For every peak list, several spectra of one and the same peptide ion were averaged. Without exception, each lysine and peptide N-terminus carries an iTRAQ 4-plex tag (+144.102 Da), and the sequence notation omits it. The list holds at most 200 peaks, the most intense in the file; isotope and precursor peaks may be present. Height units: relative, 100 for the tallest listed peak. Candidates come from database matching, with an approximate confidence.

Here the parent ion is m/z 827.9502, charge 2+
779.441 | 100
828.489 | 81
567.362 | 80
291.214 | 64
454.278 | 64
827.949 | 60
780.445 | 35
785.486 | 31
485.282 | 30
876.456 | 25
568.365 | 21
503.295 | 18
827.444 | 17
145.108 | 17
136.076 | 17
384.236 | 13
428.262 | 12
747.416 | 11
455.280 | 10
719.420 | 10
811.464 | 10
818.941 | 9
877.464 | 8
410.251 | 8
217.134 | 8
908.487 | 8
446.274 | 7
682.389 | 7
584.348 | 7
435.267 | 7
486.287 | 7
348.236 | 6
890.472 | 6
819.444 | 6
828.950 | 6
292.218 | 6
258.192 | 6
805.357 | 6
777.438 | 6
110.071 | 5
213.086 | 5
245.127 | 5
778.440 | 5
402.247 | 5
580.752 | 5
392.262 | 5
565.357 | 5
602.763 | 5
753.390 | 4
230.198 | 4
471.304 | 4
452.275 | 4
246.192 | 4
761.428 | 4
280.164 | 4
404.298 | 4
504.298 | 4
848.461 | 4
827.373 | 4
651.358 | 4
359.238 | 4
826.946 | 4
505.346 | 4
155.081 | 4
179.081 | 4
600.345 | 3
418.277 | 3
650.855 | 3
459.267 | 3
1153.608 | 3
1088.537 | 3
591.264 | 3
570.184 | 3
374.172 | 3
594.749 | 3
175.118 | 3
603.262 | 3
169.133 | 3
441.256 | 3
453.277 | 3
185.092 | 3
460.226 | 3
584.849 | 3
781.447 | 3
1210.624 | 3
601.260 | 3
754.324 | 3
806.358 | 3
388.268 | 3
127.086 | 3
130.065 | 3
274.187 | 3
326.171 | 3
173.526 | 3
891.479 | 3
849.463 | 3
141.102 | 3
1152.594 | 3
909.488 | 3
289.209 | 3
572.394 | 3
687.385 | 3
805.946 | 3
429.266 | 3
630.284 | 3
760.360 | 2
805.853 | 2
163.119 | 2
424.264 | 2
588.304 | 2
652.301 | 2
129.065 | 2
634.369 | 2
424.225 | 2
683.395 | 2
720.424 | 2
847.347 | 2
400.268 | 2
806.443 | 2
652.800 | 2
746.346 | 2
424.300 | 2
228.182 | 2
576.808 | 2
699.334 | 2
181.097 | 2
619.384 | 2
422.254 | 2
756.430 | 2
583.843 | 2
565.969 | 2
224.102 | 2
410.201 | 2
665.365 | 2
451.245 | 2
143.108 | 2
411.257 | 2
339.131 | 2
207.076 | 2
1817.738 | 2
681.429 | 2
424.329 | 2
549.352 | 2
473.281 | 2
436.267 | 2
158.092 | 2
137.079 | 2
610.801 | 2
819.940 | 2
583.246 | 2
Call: ITSGPFEPDLYK
Confidence: secure
Modified residues: only the fixed ones
Monoisotopic mass: 1653.8858 Da
Share of listed intensity explained: 63%
Bonds covered: 11 of 11
Fragment annotation:
291.214 → y1
454.278 → y2
567.362 → y3
682.389 → y4
779.441 → y5
908.487 → y6
1152.594 → y8
576.808 → y8^2+
258.192 → b1
359.238 → b2
446.274 → b3
503.295 → b4
600.345 → b5
747.416 → b6
876.456 → b7
1088.537 → b9
274.187 → y1-NH3
436.267 → y2-H2O
549.352 → y3-H2O
665.365 → y4-NH3
761.428 → y5-H2O
890.472 → y6-H2O
428.262 → b3-H2O
485.282 → b4-H2O
230.198 → a1
418.277 → a3
719.420 → a6
848.461 → a7
818.941 → prec-H2O^2+
827.949 → prec^2+
127.086 → int GP-CO
155.081 → int GP
185.092 → int PD-CO
213.086 → int PD
217.134 → int PF-CO
245.127 → int PF
326.171 → int PDL
374.172 → int PFE
699.334 → int PFEPDL
136.076 → imm Y
145.108 → intact tag
137.079 → imm Y 13C
292.218 → y1 13C
429.266 → b3-H2O 13C
455.280 → y2 13C
486.287 → b4-H2O 13C
504.298 → b4 13C
568.365 → y3 13C
683.395 → y4 13C
720.424 → a6 13C
780.445 → y5 13C
781.447 → y5 13C2
819.444 → prec-H2O^2+ 13C
819.940 → prec-H2O^2+ 13C2
849.463 → a7 13C
877.464 → b7 13C
891.479 → y6-H2O 13C
909.488 → y6 13C
1153.608 → y8 13C

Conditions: Sample organism: Plasmodium falciparum. Peptide fragmentation: HCD.